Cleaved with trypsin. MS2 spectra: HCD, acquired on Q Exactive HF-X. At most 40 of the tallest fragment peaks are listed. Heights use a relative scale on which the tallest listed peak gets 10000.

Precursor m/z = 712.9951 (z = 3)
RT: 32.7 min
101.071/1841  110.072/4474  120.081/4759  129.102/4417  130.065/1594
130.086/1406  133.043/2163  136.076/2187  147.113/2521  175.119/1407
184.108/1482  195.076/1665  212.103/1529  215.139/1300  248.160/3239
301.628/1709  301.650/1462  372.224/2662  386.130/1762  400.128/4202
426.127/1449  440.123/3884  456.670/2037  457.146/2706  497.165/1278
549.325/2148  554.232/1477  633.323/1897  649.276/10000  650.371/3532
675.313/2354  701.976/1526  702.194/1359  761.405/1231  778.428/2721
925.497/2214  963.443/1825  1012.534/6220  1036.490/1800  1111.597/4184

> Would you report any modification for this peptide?
Yes, it has carbamidomethylation on C3 and carbamidomethylation on C5.

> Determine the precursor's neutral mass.
Taking the proton mass 1.00728 off the m/z and then multiplying by 3 gives 2135.963 Da.

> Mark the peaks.
147.113 is y1 | 248.160 is y2 | 549.325 is y5 | 650.371 is y6 | 778.428 is y7 | 925.497 is y8 | 1012.534 is y9 | 1111.597 is y10 | 963.443 is y16++ | 212.103 is b2 | 457.146 is b7++ | 129.102 is y1-H2O | 130.086 is y1-NH3 | 761.405 is y7-NH3 | 195.076 is b2-NH3 | 184.108 is a2 | 215.139 is internal TI | 101.071 is Q immonium | 110.072 is H immonium | 120.081 is F immonium | 133.043 is C(cam) immonium

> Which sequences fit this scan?
NPC(+57.02)DC(+57.02)EHLVSFQTSTITK
Assignment confidence: very high

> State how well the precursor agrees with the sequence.
Error +0.9 ppm vs. calculated m/z 712.9945.

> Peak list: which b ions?
b2 and b7.

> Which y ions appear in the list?
y1, y2, y5, y6, y7, y8, y9, y10 and y16.